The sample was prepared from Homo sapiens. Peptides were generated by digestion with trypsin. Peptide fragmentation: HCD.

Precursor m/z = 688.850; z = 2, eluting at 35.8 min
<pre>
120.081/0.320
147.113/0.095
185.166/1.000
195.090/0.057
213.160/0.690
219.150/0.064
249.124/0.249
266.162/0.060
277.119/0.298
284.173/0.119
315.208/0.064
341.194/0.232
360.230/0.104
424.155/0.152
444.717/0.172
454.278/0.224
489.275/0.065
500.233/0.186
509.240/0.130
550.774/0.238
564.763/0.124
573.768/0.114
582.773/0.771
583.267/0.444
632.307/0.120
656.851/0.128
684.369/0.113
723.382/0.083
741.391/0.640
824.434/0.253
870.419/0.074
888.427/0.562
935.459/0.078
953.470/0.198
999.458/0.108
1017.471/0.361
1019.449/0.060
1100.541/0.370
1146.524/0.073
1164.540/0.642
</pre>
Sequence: LVFEM[+15.9949]GTELGHK (99%)
Elemental formula: C61H97N15O19S
Theoretical neutral mass: 1375.6806 Da
Measured neutral mass: 1375.685 Da
Assignments:
ion	m/z
a2	185.17
y10++	582.77
b2	213.16
y10	1164.54
y7	741.39
y8	888.43
y10-CH4SO	1100.54
y9	1017.47
immonium F	120.08
internal FE	277.12
y8-CH4SO	824.43
internal FE-CO	249.12
y10-CH4SO++	550.77
y3	341.19
y4	454.28
y9-CH4SO	953.47
y9-H2O++	500.23
y8++	444.72
internal FEM[+15.9949]	424.16
y9++	509.24
prec-CH4SO++	656.85
y11++	632.31
y2	284.17
y10-H2O++	573.77
y6	684.37
y9-H2O	999.46
b3	360.23
y1	147.11
y7-H2O	723.38
y8-H2O	870.42
y10-H2O	1146.52
b4	489.28
y2-H2O	266.16
internal GH	195.09